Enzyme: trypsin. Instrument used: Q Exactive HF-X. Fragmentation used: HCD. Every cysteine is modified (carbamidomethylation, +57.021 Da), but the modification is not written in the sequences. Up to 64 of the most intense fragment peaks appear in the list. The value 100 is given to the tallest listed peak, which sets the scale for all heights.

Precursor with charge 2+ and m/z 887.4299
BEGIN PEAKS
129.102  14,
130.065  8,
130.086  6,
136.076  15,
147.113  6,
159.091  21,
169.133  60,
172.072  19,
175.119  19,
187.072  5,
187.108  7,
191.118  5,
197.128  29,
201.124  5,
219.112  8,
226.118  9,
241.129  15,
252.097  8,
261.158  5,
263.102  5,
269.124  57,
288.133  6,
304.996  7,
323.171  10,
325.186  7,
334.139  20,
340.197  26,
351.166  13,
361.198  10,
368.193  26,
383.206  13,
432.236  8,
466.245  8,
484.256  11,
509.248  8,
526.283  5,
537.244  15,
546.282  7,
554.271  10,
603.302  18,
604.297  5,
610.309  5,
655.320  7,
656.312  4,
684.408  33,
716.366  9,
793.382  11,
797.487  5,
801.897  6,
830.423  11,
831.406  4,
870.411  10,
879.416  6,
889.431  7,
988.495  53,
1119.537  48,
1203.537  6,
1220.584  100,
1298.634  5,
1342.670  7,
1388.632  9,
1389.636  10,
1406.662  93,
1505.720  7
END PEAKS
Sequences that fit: {"GNPVWTMTGNLGNAWR": 0.99}
Monoisotopic mass: 1772.8417 Da | Mass error: +2.0 ppm | Matched intensity: 73% | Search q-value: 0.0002 | Neutral mass: 1772.845 Da | Residues the ladder does not order: G1-N2, T8-G9, N10-L11
Peak annotations: 175.119 [y1 +R] | 361.198 [y2 +W] | 432.236 [y3 +A] | 546.282 [y4 +N] | 603.302 [y5 +G] | 830.423 [y7 +NL] | 988.495 [y9 +TG] | 1119.537 [y10 +M] | 1220.584 [y11 +T] | 1406.662 [y12 +W] | 1505.720 [y13 +V] | 801.897 [y14++ +P] | 172.072 [b2 +GN] | 269.124 [b3 +P] | 368.193 [b4 +V] | 554.271 [b5 +W] | 655.320 [b6 +T] | 1389.636 [y12-NH3] | 793.382 [y14-NH3++] | 252.097 [b3-NH3] | 351.166 [b4-NH3] | 537.244 [b5-NH3] | 241.129 [a3] | 340.197 [a4] | 169.133 [int. PV-CO] | 197.128 [int. PV] | 288.133 [int. WT] | 383.206 [int. PVW] | 484.256 [int. PVWT] | 159.091 [immonium W]